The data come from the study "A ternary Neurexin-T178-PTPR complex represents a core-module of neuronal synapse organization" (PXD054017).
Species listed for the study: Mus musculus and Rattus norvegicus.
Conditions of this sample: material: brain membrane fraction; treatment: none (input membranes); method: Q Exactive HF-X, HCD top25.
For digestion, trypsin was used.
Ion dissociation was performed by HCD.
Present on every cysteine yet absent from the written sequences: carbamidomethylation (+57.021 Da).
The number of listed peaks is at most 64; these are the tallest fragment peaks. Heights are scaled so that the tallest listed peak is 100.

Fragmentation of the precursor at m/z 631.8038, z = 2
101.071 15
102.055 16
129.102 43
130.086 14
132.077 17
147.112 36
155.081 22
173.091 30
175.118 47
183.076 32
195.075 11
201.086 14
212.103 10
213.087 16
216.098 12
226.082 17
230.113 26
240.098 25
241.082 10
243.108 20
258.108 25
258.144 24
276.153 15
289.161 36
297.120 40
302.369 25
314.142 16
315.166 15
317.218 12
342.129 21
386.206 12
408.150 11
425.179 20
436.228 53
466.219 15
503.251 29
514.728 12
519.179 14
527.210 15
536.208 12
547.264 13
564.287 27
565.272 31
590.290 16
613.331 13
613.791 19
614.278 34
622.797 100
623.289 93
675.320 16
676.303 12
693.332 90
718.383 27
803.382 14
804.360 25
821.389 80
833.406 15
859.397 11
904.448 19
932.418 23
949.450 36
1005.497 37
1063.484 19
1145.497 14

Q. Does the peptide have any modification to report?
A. No, none to report.

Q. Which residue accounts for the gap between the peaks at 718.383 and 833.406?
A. Difference 115.023, in line with aspartate (D) (residue mass 115.027).

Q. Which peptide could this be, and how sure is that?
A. QETADKWQEK
Match confidence: 99%

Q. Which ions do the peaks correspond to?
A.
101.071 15 a1
102.055 16 E immonium
129.102 43 y1-H2O
130.086 14 y1-NH3
132.077 17 ?
147.112 36 y1
155.081 22 ?
173.091 30 ?
175.118 47 ?
183.076 32 ?
195.075 11 ?
201.086 14 ?
212.103 10 ?
213.087 16 ?
216.098 12 ?
226.082 17 ?
230.113 26 a2
240.098 25 b2-H2O
241.082 10 b2-NH3
243.108 20 ?
258.108 25 b2
258.144 24 y2-H2O
276.153 15 y2
289.161 36 ?
297.120 40 ?
302.369 25 ?
314.142 16 ?
315.166 15 int ADK
317.218 12 ?
342.129 21 b3-NH3
386.206 12 y3-H2O
408.150 11 ?
425.179 20 ?
436.228 53 ?
466.219 15 ?
503.251 29 y8^2
514.728 12 ?
519.179 14 ?
527.210 15 b5-H2O
536.208 12 ?
547.264 13 ?
564.287 27 ?
565.272 31 ?
590.290 16 y4
613.331 13 ?
613.791 19 ?
614.278 34 ?
622.797 100 prec-H2O^2
623.289 93 prec-NH3^2
675.320 16 ?
676.303 12 ?
693.332 90 ?
718.383 27 y5
803.382 14 ?
804.360 25 ?
821.389 80 ?
833.406 15 y6
859.397 11 b7
904.448 19 y7
932.418 23 ?
949.450 36 ?
1005.497 37 y8
1063.484 19 ?
1145.497 14 ?

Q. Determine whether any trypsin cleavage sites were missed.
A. It contains 1, located after K6.